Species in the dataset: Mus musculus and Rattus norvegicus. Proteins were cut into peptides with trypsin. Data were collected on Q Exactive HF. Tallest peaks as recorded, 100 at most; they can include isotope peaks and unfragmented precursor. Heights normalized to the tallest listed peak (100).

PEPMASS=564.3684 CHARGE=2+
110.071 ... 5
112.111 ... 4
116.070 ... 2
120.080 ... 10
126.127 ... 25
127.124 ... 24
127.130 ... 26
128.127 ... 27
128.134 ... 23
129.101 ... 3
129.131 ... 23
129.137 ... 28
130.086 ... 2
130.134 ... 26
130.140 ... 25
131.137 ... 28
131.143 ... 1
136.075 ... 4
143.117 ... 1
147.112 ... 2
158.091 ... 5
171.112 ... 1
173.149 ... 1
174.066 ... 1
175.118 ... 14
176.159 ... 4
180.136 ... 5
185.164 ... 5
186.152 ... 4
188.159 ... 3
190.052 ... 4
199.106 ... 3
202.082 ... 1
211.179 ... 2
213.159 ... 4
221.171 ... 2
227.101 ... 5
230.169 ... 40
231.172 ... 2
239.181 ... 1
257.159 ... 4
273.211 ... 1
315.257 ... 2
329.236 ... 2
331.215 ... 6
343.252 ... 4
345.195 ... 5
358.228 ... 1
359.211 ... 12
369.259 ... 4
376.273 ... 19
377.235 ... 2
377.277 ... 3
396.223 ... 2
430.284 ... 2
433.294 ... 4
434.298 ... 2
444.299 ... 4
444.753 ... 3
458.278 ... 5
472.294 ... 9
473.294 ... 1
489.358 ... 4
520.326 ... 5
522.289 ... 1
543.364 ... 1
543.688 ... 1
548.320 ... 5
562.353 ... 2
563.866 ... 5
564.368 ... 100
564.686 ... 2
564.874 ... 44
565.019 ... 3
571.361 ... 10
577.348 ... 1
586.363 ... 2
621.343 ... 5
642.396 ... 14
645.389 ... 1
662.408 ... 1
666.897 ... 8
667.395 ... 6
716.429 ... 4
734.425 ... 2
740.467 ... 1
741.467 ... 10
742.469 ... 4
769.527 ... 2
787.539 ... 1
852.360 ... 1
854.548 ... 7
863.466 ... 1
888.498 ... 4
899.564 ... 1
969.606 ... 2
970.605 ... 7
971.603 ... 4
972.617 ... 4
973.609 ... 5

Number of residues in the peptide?
It contains 8 residues.

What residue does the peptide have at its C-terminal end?
Arginine, R.

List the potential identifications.
[+229.1629]-ELVAVLVR (confident)

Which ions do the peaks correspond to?
175.12  y1
769.53  y7
359.21  b1
472.29  b2
571.36  b3
642.40  b4
741.47  b5
854.55  b6
158.09  y1-NH3
257.16  y2-NH3
369.26  y3-H2O
331.22  a1
444.30  a2
543.36  a3
564.37  precursor^2
230.17  intact tag
126.13  reporter
127.12  reporter
127.13  reporter
128.13  reporter
128.13  reporter
129.13  reporter
129.14  reporter
130.13  reporter
130.14  reporter
131.14  reporter
131.14  reporter
231.17  intact tag 13C
473.29  b2 13C
564.87  precursor^2 13C
742.47  b5 13C